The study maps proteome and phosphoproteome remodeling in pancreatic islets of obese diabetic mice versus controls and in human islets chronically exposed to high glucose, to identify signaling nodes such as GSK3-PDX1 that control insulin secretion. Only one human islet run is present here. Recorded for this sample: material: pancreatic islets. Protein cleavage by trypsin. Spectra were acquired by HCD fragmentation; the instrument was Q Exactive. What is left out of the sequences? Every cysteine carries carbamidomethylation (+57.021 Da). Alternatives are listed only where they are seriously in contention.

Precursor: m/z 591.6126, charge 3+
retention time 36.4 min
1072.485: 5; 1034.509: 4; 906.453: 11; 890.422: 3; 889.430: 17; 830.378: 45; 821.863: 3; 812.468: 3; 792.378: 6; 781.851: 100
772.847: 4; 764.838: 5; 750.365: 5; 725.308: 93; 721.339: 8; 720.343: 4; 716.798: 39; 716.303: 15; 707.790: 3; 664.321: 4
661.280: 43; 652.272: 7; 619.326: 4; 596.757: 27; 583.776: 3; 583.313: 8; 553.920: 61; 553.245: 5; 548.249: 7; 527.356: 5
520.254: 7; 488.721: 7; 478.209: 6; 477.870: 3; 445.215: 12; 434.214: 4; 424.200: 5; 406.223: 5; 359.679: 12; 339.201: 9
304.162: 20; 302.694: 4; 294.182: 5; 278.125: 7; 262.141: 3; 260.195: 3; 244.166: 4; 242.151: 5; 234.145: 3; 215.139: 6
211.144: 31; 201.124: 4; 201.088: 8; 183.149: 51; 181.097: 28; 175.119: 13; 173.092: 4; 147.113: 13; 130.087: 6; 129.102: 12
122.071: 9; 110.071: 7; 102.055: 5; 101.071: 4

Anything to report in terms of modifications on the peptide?
Nope.

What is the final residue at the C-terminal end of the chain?
R, arginine.

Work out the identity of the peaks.
175.119 y1 +R, 304.162 y2 +E, 359.679 y5++ +ERE, 424.200 y6++ +E, 488.721 y7++ +E, 553.245 y8++ +E, 596.757 y9++ +S, 661.280 y10++ +E, 725.308 y11++ +Q, 781.851 y12++ +L, 830.378 y13++ +P, 553.920 y13+++, 211.144 b2 +LP, 652.272 y10-H2O++, 716.303 y11-H2O++, 716.798 y11-NH3++, 772.847 y12-H2O++, 821.863 y13-NH3++, 183.149 a2, 242.151 internal LQ, 339.201 internal PLQ, 101.071 immonium Q, 102.055 immonium E

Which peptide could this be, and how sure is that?
LPLQESEEEEREER
Match probability: 0.99
Next best: none in contention